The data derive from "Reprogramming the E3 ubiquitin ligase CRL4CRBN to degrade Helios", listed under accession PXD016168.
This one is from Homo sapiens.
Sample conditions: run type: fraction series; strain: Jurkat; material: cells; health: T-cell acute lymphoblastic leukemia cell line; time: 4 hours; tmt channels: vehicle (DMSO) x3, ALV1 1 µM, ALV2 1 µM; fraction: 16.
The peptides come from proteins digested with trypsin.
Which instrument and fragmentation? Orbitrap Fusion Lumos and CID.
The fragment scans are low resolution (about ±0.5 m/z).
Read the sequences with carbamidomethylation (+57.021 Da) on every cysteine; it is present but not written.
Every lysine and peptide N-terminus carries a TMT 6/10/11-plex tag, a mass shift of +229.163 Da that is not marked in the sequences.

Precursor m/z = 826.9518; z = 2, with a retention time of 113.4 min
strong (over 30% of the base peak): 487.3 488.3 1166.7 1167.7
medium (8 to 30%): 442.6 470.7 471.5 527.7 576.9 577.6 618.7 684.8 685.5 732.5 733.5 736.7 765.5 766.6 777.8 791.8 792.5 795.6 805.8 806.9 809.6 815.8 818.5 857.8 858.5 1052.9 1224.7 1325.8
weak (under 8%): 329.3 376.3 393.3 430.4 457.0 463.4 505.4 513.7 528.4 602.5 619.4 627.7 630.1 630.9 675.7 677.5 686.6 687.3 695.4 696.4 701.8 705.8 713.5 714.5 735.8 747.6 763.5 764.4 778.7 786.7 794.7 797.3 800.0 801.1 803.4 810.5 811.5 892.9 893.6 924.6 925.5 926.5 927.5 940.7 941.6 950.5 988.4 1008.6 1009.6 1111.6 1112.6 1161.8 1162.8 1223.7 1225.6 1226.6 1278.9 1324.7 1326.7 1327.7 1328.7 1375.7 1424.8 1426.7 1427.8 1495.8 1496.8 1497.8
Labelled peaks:
y4: 487.3
y5 +D: 602.5
y9: 940.7
y11 +PW: 1223.7
y12 +T: 1324.7
b1 +V: 329.3
b2 +T: 430.4
b4 +PW: 713.5
b9: 1166.7
b4-H2O: 695.4
b5-H2O: 792.5
a4: 685.5
Proposed peptide: VTPWPLGADPQSR [95%]
Elemental formula: C72[13C]4H118N19[15N]O21 | Theoretical neutral mass: 1651.8885 Da | Mass error: +0.3 ppm | Explained intensity: 19% | Cleavages seen: 5 of 12 | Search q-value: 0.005 | Protein: Oxysterols receptor LXR-beta (NR1H2, P55055) | Residues: 248-260 | Precursor neutral mass: 1651.889 Da | Order taken from the database: P3-W4, P5-A8, P10-R13